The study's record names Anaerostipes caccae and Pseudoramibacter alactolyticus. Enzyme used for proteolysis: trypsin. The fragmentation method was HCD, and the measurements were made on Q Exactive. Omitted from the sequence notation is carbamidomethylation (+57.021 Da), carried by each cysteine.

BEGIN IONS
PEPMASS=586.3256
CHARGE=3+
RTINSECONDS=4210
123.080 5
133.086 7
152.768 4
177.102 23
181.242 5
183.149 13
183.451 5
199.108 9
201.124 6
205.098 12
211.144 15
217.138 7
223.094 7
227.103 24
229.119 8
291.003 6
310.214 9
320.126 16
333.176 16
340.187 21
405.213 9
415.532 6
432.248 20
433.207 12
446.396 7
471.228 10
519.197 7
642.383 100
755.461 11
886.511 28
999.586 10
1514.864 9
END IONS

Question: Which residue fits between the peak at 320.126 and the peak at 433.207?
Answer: They sit 113.081 apart, and that matches leucine or isoleucine (L/I) (residue mass 113.084).

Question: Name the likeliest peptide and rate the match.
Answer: GFDIVPEIMIPLVGEK [near certain]

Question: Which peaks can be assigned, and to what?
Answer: 642.383 (y(6)+) | 886.511 (y(8)+) | 227.103 (int PE) | 177.102 (a(2)+) | 340.187 (int PEI) | 432.248 (y(4)+) | 320.126 (b(3)+) | 333.176 (y(3)+) | 211.144 (int IP) | 183.149 (int IP-CO) | 433.207 (b(4)+) | 205.098 (b(2)+) | 755.461 (y(7)+) | 999.586 (y(9)+) | 471.228 (int PEIM) | 199.108 (int PE-CO) | 310.214 (int IVP) | 405.213 (a(4)+) | 229.119 (int DI) | 201.124 (int DI-CO)

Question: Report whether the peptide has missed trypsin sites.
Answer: No, none.

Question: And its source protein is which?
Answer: Pyruvate, phosphate dikinase (ppdK, B0MAG9, Anaerostipes caccae), residues 696 to 711.